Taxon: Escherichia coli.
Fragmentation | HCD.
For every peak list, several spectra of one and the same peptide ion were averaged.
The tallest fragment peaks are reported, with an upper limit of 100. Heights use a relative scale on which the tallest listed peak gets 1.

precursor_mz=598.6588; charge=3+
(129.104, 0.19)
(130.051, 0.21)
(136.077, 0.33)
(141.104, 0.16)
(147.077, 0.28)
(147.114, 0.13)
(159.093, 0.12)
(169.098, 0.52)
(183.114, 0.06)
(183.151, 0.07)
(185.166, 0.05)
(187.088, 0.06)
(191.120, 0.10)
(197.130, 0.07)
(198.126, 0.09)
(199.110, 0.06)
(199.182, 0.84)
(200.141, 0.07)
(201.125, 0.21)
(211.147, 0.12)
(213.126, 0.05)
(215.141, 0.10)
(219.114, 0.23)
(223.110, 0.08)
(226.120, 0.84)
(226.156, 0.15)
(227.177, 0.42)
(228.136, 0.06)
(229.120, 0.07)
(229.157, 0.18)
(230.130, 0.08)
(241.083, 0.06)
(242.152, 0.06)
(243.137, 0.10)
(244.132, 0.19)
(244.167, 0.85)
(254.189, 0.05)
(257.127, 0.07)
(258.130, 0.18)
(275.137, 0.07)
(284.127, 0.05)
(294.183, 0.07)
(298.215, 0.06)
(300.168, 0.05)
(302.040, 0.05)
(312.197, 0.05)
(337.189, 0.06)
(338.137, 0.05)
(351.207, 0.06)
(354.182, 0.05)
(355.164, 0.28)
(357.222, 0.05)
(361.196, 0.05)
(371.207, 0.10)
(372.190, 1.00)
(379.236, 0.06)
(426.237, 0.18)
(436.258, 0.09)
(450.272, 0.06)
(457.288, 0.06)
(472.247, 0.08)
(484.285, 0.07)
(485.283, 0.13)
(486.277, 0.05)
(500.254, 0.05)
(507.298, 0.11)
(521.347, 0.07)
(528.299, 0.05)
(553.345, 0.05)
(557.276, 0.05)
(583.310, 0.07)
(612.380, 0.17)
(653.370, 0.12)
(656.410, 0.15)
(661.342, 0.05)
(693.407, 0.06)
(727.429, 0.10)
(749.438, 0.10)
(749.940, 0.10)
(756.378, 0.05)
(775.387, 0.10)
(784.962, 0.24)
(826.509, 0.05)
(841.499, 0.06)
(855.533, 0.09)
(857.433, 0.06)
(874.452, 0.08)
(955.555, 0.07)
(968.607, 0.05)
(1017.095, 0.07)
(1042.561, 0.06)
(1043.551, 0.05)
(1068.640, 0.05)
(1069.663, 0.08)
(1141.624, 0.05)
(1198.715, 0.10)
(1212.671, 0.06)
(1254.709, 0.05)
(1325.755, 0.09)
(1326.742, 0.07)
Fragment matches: {"147.077": "y1", "275.137": "y2", "372.190": "y3", "653.370": "y6", "219.114": "b2", "661.342": "b6", "775.387": "b7", "874.452": "b8", "1141.624": "b11", "130.051": "y1-NH3", "257.127": "y2-H2O", "354.182": "y3-H2O", "355.164": "y3-NH3", "857.433": "b8-NH3", "191.120": "a2", "294.183": "int PTL-H2O", "312.197": "int PTL", "379.236": "int PAIP", "426.237": "int PTLN", "436.258": "int PAVPA", "507.298": "int PAIPQ"}
Candidates:
* FAMPTLNVPAVPAIPQQ [0.99]
Elemental formula: C83H132N20O22S
Intensity explained: 25%
Bond coverage: 8 of 16